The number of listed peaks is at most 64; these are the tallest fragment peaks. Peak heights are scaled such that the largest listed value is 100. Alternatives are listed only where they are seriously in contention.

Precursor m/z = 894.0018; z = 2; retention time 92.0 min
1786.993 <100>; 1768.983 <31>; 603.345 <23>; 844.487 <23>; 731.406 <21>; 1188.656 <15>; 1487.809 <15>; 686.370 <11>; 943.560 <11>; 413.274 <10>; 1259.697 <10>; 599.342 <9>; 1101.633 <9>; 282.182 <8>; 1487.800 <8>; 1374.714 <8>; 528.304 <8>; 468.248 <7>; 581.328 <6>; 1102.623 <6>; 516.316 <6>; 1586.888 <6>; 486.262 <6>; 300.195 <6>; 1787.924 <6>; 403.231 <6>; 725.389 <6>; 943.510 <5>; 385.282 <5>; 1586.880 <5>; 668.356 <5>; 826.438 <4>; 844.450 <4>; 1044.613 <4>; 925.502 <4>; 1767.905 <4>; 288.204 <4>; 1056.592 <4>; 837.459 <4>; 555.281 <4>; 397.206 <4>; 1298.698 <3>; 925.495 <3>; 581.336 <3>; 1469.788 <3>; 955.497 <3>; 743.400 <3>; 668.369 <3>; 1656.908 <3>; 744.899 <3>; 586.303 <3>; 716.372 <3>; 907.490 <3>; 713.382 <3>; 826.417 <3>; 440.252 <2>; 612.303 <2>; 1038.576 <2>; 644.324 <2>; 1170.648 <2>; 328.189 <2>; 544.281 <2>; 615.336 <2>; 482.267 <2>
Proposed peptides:
1) LSVIDASGTVLQSLDLR	firm
Mods: none
Precursor mass error: +3.0 ppm
Bond coverage: 15 of 16
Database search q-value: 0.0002
Peak assignments: b_3-H2O 282.182, y_2 288.204, b_3 300.195, VID internal 328.189, a_4 385.282, y_3 403.231, b_4 413.274, y_4 516.316, b_5 528.304, b_6-H2O 581.328, b_6 599.342, y_5 603.345, b_7-H2O 668.356, b_7 686.370, b_8-H2O 725.389, y_6 731.406, b_8 743.400, b_9-H2O 826.438, y_16(2+) 837.459, b_9 844.450, y_7 844.487, b_10-H2O 925.502, b_10 943.510, y_8 943.560, b_11-H2O 1038.576, y_9 1044.613, b_11 1056.592, y_10 1101.633, y_11-H2O 1170.648, y_11 1188.656, y_12 1259.697, y_13 1374.714, y_14-H2O 1469.788, y_14 1487.809, y_15 1586.880, y_16-NH3 1656.908, prec 1786.993

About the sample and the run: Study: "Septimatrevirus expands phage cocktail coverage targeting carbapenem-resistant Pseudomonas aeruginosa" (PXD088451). Digestion of the proteins employed trypsin. MS used: timsTOF HT.